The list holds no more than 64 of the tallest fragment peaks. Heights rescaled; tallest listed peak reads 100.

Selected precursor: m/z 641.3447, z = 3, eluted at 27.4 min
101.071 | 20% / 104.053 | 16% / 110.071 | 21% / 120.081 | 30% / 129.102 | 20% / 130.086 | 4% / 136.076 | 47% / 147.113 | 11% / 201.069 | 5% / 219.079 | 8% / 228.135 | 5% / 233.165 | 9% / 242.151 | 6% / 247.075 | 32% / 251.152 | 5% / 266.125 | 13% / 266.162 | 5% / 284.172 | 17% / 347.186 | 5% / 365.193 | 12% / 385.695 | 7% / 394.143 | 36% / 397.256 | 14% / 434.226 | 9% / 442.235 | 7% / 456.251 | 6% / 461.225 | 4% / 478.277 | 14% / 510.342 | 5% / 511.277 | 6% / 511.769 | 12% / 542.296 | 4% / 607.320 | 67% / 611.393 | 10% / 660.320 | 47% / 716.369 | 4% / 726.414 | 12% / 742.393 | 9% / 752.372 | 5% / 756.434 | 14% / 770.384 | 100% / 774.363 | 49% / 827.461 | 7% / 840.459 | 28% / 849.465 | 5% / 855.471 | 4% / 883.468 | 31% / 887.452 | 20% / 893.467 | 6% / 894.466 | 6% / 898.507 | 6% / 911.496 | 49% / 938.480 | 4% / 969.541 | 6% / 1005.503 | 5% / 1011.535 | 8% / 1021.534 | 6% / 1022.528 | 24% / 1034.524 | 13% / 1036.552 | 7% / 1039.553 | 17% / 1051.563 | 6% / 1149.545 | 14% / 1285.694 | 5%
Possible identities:
  HQVIEYLQANDTILHK [confident]
Modifications: none | Molecular formula: C86H136N24O26 | Monoisotopic mass: 1921.0058 Da | Intensity explained: 63% | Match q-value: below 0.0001 | Protein match: DNA mismatch repair protein MutS (mutS, F0RD50) | Location: 326-341 | Protein's organism: Cellulophaga lytica | Neutral mass: 1921.012 Da | Stretches of unproven order: H1-Q2
Peak annotations:
  147.113 y1
  284.172 y2
  397.256 y3
  510.342 y4
  611.393 y5
  726.414 y6
  840.459 y7
  911.496 y8
  456.251 y8++
  1039.553 y9
  266.125 b2
  365.193 b3
  478.277 b4
  607.320 b5
  770.384 b6
  385.695 b6++
  883.468 b7
  442.235 b7++
  1011.535 b8
  129.102 y1-H2O
  130.086 y1-NH3
  266.162 y2-H2O
  894.466 y8-NH3
  1021.534 y9-H2O
  1022.528 y9-NH3
  511.277 y9-H2O++
  511.769 y9-NH3++
  347.186 b3-H2O
  752.372 b6-H2O
  742.393 a6
  855.471 a7
  228.135 QV internal
  242.151 LQ internal
  251.152 LH internal
  101.071 immonium Q
  110.071 immonium H
  136.076 immonium Y
Apparently also in the isolation window: MDFINPESAEK, charge 2, m/z 640.80; its peaks: b2 247.075, b3 394.143, y4 434.226, y6 660.320, y7 774.363, y8 887.452, y10 1149.545

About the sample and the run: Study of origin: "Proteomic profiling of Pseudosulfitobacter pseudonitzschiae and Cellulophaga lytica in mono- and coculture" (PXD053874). The study's record names Cellulophaga lytica and Pseudosulfitobacter pseudonitzschiae. Sample conditions: material: cells from agar colonies; medium: RMAR agar (1.2% agar). Proteins were cut into peptides with trypsin. Fragment spectra were generated by HCD and measured on Orbitrap Exploris 480.